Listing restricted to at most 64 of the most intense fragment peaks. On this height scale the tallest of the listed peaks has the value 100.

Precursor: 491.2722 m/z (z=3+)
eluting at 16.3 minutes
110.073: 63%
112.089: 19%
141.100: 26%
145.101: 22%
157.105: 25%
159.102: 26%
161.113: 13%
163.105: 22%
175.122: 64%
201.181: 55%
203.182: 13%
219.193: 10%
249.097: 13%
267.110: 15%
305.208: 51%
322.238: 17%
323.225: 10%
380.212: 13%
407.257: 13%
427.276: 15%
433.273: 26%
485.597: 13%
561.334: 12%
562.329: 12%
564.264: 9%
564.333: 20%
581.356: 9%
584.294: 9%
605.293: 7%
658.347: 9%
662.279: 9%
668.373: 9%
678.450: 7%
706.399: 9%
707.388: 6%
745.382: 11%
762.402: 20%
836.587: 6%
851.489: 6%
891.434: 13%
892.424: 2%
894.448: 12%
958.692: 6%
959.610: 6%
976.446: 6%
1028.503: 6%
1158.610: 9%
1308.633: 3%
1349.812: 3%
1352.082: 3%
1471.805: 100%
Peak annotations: immonium H (110.07) | y1 (175.12) | y3-NH3 (427.28) | b1 (433.27) | parent-NH3^3+ (485.60) | b2 (561.33) | y4-NH3 (564.33) | y4 (581.36) | b4-NH3 (745.38) | b4 (762.40) | b5 (891.43) | y7-NH3 (894.45) | b6 (1028.50) | parent (1471.81)
ID: [iTRAQ8plex]-QQSNEHLRR
How sure: confident, 99%
Monoisotopic mass: 1470.7958 Da
Mass error: -0.7 ppm
Source protein: Alpha-actinin-4 (ACTN4, O43707)
Residues: 644-652
Organism: Homo sapiens
Precursor neutral mass: 1470.795 Da
Order not fixed by the main ion series: S3-N4, L7-R8

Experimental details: Sample from Homo sapiens. The peptides result from digestion with trypsin. These spectra were measured on TripleTOF 5600.